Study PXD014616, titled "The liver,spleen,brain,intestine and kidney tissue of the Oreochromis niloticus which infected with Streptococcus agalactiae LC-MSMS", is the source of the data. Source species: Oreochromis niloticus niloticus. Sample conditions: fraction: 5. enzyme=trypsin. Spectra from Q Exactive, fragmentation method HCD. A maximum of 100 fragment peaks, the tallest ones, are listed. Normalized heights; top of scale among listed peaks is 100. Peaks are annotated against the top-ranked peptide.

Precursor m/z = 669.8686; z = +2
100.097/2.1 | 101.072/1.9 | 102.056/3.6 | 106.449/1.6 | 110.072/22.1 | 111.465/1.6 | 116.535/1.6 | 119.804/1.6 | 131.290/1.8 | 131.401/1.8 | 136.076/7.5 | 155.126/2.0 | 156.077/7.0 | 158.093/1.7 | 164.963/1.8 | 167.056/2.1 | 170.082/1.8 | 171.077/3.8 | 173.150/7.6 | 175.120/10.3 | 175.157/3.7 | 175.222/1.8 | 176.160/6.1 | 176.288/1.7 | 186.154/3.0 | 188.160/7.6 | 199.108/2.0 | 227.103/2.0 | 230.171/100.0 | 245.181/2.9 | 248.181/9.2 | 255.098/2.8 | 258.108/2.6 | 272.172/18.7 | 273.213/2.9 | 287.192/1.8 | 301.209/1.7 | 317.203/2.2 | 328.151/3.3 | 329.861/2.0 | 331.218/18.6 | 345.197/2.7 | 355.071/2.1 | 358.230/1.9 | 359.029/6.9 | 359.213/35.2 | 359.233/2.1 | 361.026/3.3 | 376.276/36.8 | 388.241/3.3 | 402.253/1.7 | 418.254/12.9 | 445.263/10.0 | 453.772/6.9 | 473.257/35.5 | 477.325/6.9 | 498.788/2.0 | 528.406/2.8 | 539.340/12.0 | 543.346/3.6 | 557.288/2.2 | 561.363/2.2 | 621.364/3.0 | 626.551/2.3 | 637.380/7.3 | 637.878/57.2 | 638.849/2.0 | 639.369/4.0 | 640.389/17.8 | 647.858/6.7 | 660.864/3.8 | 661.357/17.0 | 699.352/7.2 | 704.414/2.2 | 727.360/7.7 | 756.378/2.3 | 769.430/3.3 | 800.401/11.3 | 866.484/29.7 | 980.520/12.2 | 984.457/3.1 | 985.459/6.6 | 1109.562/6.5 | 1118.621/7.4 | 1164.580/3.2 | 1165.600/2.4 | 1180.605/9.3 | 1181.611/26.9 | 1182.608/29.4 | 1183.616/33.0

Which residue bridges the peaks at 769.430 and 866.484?
That is a gap of 97.054, so it matches proline (P) (residue mass 97.053).

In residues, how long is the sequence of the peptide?
It contains 7 residues.

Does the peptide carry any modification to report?
Yes, the peptide is modified: a TMT 6/10/11-plex tag on the N-terminus and a TMT 6/10/11-plex tag on K7.

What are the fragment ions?
102.06 immonium E
136.08 immonium Y
230.17 intact tag
328.15 internal-PET
331.22 a1
359.21 b1
376.28 y1
445.26 a2
473.26 b2
539.34 y2
640.39 y3
660.86 p-H2O 2+
661.36 p-NH3 2+
699.35 b4
769.43 y4
800.40 b5
866.48 y5
980.52 y6

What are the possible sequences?
1. (tmt)-ENPETYK(tmt) | almost certain

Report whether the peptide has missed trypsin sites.
No missed sites.

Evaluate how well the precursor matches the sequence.
We calculate m/z 669.8689, so the error is -0.5 ppm.

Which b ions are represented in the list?
b1, b2, b4 and b5.